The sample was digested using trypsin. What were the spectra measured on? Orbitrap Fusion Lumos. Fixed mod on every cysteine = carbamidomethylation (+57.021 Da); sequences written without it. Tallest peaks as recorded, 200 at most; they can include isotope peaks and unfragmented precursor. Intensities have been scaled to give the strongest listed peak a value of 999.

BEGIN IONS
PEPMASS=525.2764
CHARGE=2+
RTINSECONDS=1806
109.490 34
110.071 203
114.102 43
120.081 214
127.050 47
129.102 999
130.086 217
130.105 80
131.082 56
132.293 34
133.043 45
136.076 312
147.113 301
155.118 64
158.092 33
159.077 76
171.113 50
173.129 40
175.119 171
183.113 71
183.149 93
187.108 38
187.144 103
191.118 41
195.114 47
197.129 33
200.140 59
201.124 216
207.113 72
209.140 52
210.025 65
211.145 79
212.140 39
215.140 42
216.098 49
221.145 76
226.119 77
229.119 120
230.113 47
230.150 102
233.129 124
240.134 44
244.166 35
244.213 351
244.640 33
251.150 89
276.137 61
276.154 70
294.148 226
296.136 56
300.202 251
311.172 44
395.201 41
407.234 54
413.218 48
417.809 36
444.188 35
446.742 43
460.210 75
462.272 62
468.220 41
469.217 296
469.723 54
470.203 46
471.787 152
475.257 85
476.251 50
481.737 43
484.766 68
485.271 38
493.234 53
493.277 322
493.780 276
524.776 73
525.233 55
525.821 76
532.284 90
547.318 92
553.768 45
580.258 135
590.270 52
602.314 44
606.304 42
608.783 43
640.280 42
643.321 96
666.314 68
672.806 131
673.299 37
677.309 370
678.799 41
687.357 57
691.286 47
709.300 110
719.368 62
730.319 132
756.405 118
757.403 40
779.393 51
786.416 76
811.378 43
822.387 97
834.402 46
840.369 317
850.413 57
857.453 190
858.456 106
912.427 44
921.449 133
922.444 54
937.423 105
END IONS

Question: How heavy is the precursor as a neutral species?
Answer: Take the m/z, subtract 1.00728, multiply what remains by 2, and you get 1048.538 Da.

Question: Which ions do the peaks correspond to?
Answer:
* 147.113 = y1
* 294.148 = y2
* 407.234 = y3
* 850.413 = y6
* 921.449 = y7
* 200.140 = b2
* 643.321 = b5
* 756.405 = b6
* 129.102 = y1-H2O
* 130.086 = y1-NH3
* 230.150 = y2-CH4SO
* 276.137 = y2-H2O
* 786.416 = y6-CH4SO
* 857.453 = y7-CH4SO
* 183.113 = b2-NH3
* 311.172 = b3-NH3
* 300.202 = a3
* 493.277 = precursor-CH4SO^2
* 130.105 = y1-H2O iso1
* 493.780 = precursor-CH4SO^2 iso1
* 757.403 = b6 iso1
* 858.456 = y7-CH4SO iso1

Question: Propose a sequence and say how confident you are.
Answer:
- KAQEWIM[Oxidation]K (confidence 0.99)

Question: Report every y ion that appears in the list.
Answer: y1, y2, y3, y6 and y7.

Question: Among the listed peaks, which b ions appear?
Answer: b2, b5 and b6.